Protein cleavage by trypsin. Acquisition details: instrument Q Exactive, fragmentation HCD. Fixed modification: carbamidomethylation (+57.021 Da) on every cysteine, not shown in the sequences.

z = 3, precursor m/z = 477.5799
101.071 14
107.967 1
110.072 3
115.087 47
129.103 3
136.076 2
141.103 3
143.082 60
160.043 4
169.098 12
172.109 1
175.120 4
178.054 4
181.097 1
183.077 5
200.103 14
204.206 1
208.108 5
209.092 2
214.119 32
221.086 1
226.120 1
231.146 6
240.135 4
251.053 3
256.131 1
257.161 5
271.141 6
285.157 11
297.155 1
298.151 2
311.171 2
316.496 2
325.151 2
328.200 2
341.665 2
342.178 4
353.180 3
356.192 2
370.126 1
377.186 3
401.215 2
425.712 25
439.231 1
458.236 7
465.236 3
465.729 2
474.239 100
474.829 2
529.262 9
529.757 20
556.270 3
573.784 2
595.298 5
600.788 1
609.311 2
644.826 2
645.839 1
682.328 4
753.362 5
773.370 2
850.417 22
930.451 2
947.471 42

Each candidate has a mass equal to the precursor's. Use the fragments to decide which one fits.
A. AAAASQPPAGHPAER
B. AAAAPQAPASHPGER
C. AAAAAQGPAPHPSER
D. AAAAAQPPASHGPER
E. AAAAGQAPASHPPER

D fits best.

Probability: 90%
Fragment matches: 175.120 -> y(1) +R | 401.215 -> y(3) +PE | 458.236 -> y(4) +G | 595.298 -> y(5) +H | 298.151 -> y(5)++ | 682.328 -> y(6) +S | 341.665 -> y(6)++ | 753.362 -> y(7) +A | 377.186 -> y(7)++ | 850.417 -> y(8) +P | 425.712 -> y(8)++ | 947.471 -> y(9) +P | 474.239 -> y(9)++ | 573.784 -> y(11)++ +AQ | 609.311 -> y(12)++ +A | 644.826 -> y(13)++ +A | 143.082 -> b(2) +AA | 214.119 -> b(3) +A | 285.157 -> b(4) +A | 356.192 -> b(5) +A | 930.451 -> y(9)-NH3 | 465.236 -> y(9)-H2O++ | 465.729 -> y(9)-NH3++ | 529.262 -> y(10)-H2O++ | 529.757 -> y(10)-NH3++ | 600.788 -> y(12)-NH3++ | 115.087 -> a(2) | 257.161 -> a(4) | 328.200 -> a(5) | 141.103 -> int PA-CO | 169.098 -> int PA | 172.109 -> int AQ-CO | 200.103 -> int AQ | 226.120 -> int QP | 256.131 -> int PAS | 271.141 -> int AAQ | 297.155 -> int AQP | 342.178 -> int AAAQ | 353.180 -> int PPAS | 101.071 -> imm. Q | 110.072 -> imm. H